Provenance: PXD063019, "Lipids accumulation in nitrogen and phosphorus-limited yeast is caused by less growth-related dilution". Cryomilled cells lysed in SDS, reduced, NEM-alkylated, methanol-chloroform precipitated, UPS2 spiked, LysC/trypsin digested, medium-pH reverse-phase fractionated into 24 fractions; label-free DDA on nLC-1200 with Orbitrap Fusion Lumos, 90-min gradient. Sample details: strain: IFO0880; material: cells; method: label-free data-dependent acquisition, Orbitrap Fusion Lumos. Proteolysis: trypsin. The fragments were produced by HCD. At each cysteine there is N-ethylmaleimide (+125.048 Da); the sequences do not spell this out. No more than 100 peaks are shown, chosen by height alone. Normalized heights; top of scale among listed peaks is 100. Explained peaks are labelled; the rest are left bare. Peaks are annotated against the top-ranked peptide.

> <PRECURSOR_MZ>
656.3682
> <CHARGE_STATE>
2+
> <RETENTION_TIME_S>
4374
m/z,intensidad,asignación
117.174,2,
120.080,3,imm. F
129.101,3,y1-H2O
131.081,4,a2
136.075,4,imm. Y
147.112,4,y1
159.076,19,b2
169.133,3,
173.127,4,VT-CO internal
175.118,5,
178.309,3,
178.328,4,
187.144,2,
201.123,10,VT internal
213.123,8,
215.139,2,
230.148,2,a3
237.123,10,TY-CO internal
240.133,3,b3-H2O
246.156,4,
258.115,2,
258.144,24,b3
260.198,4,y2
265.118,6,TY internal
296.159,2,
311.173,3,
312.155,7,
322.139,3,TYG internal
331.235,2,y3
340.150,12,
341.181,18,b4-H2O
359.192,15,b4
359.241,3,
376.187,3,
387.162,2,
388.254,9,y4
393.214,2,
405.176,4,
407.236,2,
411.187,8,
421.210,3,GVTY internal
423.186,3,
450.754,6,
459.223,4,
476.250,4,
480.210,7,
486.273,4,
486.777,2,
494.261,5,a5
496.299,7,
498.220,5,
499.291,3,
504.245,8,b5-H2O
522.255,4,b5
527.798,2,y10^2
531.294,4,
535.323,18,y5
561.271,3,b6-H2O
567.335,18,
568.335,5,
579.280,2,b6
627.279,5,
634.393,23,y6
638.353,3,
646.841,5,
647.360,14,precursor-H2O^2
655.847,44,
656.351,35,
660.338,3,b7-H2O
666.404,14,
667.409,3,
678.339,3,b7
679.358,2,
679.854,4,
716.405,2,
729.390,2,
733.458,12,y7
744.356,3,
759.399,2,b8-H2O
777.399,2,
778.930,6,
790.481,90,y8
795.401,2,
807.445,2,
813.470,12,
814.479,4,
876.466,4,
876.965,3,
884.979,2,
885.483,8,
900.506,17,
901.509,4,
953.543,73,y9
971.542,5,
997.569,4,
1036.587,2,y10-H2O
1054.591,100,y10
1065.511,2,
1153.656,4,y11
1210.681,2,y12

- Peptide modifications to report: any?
  No reportable modification.

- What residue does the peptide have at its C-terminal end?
  K, lysine.

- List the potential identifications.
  {"TGVTYGVVFGALK": 0.99}

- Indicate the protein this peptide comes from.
  Uncharacterized protein (Rt10032_c07g3045, A0A511KF76, Rhodotorula toruloides), residues 415 to 427; it is shared, with other genes numbering 2.

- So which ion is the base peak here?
  Assignment for m/z 1054.591: y10, i.e. the last 10 residues (TYGVVFGALK), charge 1+.

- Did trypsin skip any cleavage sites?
  None.